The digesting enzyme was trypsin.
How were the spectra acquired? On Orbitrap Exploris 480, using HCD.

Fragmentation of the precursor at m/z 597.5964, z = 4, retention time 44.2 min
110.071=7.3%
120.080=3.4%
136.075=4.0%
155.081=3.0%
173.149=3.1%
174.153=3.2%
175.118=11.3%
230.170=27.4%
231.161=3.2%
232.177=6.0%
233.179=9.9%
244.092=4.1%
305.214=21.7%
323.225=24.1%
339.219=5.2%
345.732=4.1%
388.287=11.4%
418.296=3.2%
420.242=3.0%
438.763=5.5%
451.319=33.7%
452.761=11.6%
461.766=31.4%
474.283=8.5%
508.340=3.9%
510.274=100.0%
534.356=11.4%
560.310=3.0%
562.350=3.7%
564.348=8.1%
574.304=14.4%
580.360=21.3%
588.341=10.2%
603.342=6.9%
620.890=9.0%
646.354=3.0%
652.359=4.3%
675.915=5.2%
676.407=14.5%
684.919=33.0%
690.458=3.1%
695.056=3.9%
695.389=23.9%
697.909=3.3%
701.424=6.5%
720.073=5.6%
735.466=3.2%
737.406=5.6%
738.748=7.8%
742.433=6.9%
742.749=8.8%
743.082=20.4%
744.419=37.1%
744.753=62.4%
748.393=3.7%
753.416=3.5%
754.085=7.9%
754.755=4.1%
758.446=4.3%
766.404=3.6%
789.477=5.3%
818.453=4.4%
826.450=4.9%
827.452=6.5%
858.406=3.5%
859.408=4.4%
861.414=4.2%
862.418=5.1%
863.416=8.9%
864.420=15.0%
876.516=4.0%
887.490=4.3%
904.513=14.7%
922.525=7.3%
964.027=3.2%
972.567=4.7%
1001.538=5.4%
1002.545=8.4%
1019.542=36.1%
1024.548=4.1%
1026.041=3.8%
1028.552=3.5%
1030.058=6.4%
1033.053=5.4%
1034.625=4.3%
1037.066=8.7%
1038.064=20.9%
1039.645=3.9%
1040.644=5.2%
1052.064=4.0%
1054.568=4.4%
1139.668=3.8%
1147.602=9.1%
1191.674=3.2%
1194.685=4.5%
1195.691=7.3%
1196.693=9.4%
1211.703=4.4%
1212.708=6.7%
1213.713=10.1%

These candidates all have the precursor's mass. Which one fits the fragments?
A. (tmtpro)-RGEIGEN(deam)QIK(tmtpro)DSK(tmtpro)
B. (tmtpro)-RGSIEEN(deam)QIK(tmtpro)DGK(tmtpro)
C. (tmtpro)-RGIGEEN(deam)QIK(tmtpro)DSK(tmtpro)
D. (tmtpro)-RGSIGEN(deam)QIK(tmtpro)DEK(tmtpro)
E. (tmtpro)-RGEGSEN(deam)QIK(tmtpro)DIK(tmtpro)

The answer is D, (tmtpro)-RGSIGEN(deam)QIK(tmtpro)DEK(tmtpro). Matched b and y ion counts: 4 for A, 5 for B, 4 for C, 17 for D and 4 for E.

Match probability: 99%
Peak annotations:
- y1, 451.319
- y2, 580.360
- y3, 695.389
- y4^2, 564.348
- y5^2, 620.890
- y6^2, 684.919
- y7^2, 742.433
- y12^2, 964.027
- b1^2, 231.161
- b6, 904.513
- b6^2, 452.761
- b7, 1019.542
- b7^2, 510.274
- b8, 1147.602
- b8^2, 574.304
- b11^3, 603.342
- b12^3, 646.354
- y2-18, 562.350
- y6-18^2, 675.915
- y6-17^2, 676.407
- b3-17, 588.341
- b4-17, 701.424
- b5-17, 758.446
- b6-17, 887.490
- b7-18, 1001.538
- a6, 876.516
- int(N(deam)QIK(tmtpro)), 789.477
- whole tag, 305.214